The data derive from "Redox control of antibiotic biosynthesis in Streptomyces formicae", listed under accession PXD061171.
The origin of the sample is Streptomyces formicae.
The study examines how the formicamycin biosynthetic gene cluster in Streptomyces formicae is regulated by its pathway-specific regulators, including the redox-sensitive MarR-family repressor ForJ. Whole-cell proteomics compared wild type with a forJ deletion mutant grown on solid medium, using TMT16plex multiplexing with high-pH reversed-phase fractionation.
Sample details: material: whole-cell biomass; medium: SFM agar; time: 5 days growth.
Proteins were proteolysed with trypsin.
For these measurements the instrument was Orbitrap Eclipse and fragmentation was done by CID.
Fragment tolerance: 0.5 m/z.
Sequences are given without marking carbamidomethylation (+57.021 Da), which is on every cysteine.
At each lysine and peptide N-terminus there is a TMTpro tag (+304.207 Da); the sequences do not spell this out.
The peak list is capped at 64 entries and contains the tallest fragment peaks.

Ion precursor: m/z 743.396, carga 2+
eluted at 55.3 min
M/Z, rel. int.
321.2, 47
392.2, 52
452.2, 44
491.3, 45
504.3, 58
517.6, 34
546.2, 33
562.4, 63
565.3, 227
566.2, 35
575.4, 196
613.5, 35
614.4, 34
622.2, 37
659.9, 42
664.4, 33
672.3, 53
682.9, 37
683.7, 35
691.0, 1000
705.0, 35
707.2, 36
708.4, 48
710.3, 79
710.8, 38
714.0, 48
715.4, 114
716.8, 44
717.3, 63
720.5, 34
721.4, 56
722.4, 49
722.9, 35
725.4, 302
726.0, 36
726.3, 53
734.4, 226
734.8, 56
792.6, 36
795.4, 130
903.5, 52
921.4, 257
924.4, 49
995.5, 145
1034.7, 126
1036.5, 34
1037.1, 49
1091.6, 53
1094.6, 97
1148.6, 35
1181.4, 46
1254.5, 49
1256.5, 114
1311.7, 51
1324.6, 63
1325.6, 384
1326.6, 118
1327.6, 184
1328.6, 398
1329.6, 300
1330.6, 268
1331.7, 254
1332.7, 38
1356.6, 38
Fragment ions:
321.2,y2-NH3
392.2,b1
452.2,y4
491.3,b2
562.4,b3
565.3,y5
566.2,y5 13C
734.4,precursor-H2O²⁺
792.6,b5
795.4,y7
903.5,b6-H2O
921.4,b6
924.4,y8
995.5,y9
1034.7,b7
1091.6,b8
1094.6,y10
1148.6,b9
1311.7,b10
Best candidate: SVAETELGGYR
Conf.: very high
Modifications: only the fixed ones
Formula: C58[13C]7H105N15[15N]2O22
Bonds covered: 10 of 10
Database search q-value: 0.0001
Protein: Putative cytochrome P450 (KY5_5349, A0A291QFR4)
Protein positions: 342-352
Protein's organism: Streptomyces formicae
Measured neutral mass: 1484.777 Da